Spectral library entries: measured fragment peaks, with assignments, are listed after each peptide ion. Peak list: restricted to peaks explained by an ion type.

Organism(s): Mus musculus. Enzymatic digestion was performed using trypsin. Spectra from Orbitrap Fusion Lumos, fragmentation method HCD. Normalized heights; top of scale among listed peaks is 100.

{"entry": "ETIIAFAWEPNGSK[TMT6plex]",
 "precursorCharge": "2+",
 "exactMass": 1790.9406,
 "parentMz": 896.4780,
 "mzs": [1335.689, 1264.652, 1117.584, 1046.547, 860.467, 842.457, 731.425, 714.399, 713.415, 634.372, 520.330, 510.292, 463.308, 439.256, 376.276, 344.182, 332.198, 326.171, 316.129, 258.124, 231.098, 230.170, 227.175, 219.113, 215.139, 213.087, 199.181, 185.129, 159.092, 120.081],
 "intensities": [6, 7, 13, 22, 17, 12, 100, 6, 3, 8, 12, 5, 5, 4, 25, 6, 2, 17, 3, 3, 6, 23, 3, 5, 3, 12, 4, 3, 4, 5],
 "ion": ["y10", "y9", "y8", "y7", "y6", "y6-H2O", "y5", "y5-NH3", "y5-H2O", "y4", "y3", "b5-H2O", "y2", "b4-H2O", "y1", "b3", "internal IAF", "b3-H2O", "internal WE", "internal AW", "b2", "cleaved tag", "internal II", "internal AF", "internal TI", "b2-H2O", "internal II-CO", "internal IA", "imm(W)", "imm(F)"]}
Match confidence: 99%

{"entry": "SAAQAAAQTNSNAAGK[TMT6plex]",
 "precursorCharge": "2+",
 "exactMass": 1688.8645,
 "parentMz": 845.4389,
 "mzs": [1332.712, 1261.674, 1244.647, 1190.636, 1173.610, 1172.625, 1119.599, 1102.572, 1101.587, 991.540, 974.513, 973.529, 890.492, 873.466, 776.448, 689.416, 672.390, 575.373, 571.285, 553.275, 504.336, 500.248, 483.221, 482.237, 433.298, 429.211, 412.184, 411.200, 376.277, 372.189, 358.173, 342.178, 341.147, 340.163, 301.152, 283.141, 271.141, 230.171, 230.114, 212.104, 200.103, 159.077, 143.082],
 "intensities": [15, 31, 9, 50, 12, 6, 39, 24, 9, 79, 13, 7, 56, 12, 54, 40, 6, 57, 9, 7, 88, 17, 7, 16, 100, 27, 17, 23, 31, 16, 19, 17, 14, 13, 17, 15, 38, 34, 28, 19, 53, 28, 8],
 "ion": ["y12", "y11", "y11-NH3", "y10", "y10-NH3", "y10-H2O", "y9", "y9-NH3", "y9-H2O", "y8", "y8-NH3", "y8-H2O", "y7", "y7-NH3", "y6", "y5", "y5-NH3", "y4", "b7", "b7-H2O", "y3", "b6", "b6-NH3", "b6-H2O", "y2", "b5", "b5-NH3", "b5-H2O", "y1", "internal AAQT", "b4", "internal AAQA", "b4-NH3", "b4-H2O", "internal AQT", "internal AQT-H2O", "internal AAQ", "cleaved tag", "b3", "b3-H2O", "internal AQ", "b2", "internal AA"]}
Match confidence: 99%

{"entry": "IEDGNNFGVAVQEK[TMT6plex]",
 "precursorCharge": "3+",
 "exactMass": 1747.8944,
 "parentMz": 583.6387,
 "mzs": [1000.437, 959.571, 929.398, 847.357, 830.331, 803.482, 790.335, 786.456, 732.445, 643.269, 633.377, 626.242, 625.259, 616.350, 615.366, 529.225, 505.318, 487.308, 433.183, 376.276, 319.140, 308.187, 262.118, 258.108, 244.157, 243.134, 230.170, 228.134, 215.139, 171.113, 143.118, 120.081],
 "intensities": [4, 8, 5, 11, 16, 28, 4, 4, 36, 20, 100, 10, 3, 47, 13, 3, 91, 13, 3, 89, 4, 31, 3, 4, 5, 6, 29, 10, 13, 5, 13, 28],
 "ion": ["b10-NH3", "y7", "b9-NH3", "b8", "b8-NH3", "y5", "b7", "y5-NH3", "y4", "b6", "y3", "b6-NH3", "b6-H2O", "y3-NH3", "y3-H2O", "b5", "y2", "y2-H2O", "internal GNNF", "y1", "internal NFG", "y3-H2O²⁺", "internal NF", "internal QE", "y2-H2O²⁺", "b2", "cleaved tag", "internal VQ", "a2", "internal VA", "internal VA-CO", "imm(F)"]}
Match confidence: 99%

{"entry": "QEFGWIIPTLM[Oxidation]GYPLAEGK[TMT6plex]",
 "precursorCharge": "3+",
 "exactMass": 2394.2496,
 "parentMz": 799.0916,
 "mzs": [1064.602, 1063.597, 856.434, 843.513, 761.361, 746.461, 743.352, 648.277, 633.377, 631.251, 630.267, 562.340, 459.228, 445.172, 433.297, 391.177, 388.151, 376.276, 368.127, 357.192, 318.148, 312.192, 294.181, 282.181, 261.127, 258.108, 244.108, 240.098, 230.170, 211.144, 205.064, 199.107, 183.149, 181.097, 159.092, 136.076, 120.081],
 "intensities": [6, 6, 5, 100, 6, 16, 7, 6, 55, 12, 6, 33, 8, 7, 53, 11, 5, 43, 5, 5, 6, 11, 8, 7, 6, 8, 13, 6, 42, 18, 8, 7, 22, 10, 21, 27, 25],
 "ion": ["y8 M+1", "y8", "b7-H2O", "y6", "b6", "y5", "b6-H2O", "b5", "y4", "b5-NH3", "b5-H2O", "y3", "internal PTLM[Oxidation]", "b4-NH3", "y2", "internal FGW", "b3-NH3", "y1", "internal M[Oxidation]GY", "internal GWI", "internal LM[Oxidation]G", "internal IPT", "internal IPT-H2O", "internal PLA", "internal LM[Oxidation]", "b2", "internal GW", "b2-H2O", "cleaved tag", "internal IP", "internal M[Oxidation]G", "internal PT", "internal IP-CO", "internal PT-H2O", "imm(W)", "imm(Y)", "imm(F)"]}
Match confidence: 95%

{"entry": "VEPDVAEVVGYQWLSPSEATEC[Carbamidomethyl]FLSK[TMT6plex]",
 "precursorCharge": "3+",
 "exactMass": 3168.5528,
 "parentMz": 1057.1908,
 "mzs": [1585.781, 1584.778, 1498.749, 1497.746, 1400.694, 1184.618, 1113.582, 1012.534, 883.491, 839.415, 740.347, 723.461, 611.304, 583.309, 576.392, 512.235, 463.308, 423.188, 399.224, 385.172, 383.193, 376.276, 349.151, 314.135, 312.155, 300.156, 296.124, 230.170, 229.118, 213.087, 201.123, 201.087, 185.092, 159.092, 136.076, 120.081],
 "intensities": [23, 17, 37, 35, 11, 26, 36, 27, 62, 20, 17, 47, 47, 12, 61, 40, 100, 12, 10, 15, 22, 60, 13, 14, 40, 12, 15, 35, 10, 35, 12, 10, 15, 29, 40, 11],
 "ion": ["b14", "y12", "y11 M+1", "y11", "y10", "y8", "y7", "y6", "y5", "b8", "b7", "y4", "b6", "a6", "y3", "internal PDVAE", "y2", "b4-H2O", "internal VAEV", "internal PSEA", "internal PDVA", "y1", "internal GYQ", "internal PSE", "internal PDV", "internal VAE", "internal PSE-H2O", "cleaved tag", "b2", "internal PD", "a2", "internal AE", "internal SP", "imm(W)", "imm(Y)", "imm(F)"]}
Match confidence: 90%
Alternatives: VEPDAVEVVGYQWLSPSEATEC[Carbamidomethyl]FLSK[TMT6plex] (10%)

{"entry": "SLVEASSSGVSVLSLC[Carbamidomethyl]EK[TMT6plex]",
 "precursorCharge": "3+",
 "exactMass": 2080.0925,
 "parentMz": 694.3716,
 "mzs": [1164.648, 1077.617, 986.477, 978.548, 865.464, 847.453, 818.389, 778.433, 665.349, 505.318, 487.308, 376.276, 333.178, 300.192, 282.181, 230.170, 229.118, 201.123, 183.113, 173.128, 133.043],
 "intensities": [12, 6, 7, 33, 73, 6, 5, 30, 100, 46, 6, 97, 9, 9, 5, 41, 9, 45, 18, 47, 8],
 "ion": ["y8", "y7", "b11-H2O", "y6", "y5", "y5-H2O", "b9", "y4", "y3", "y2", "y2-H2O", "y1", "y3²⁺", "b3", "b3-H2O", "cleaved tag", "internal VE", "b2", "b2-H2O", "a2", "imm(C(cam))"]}
Match confidence: 99%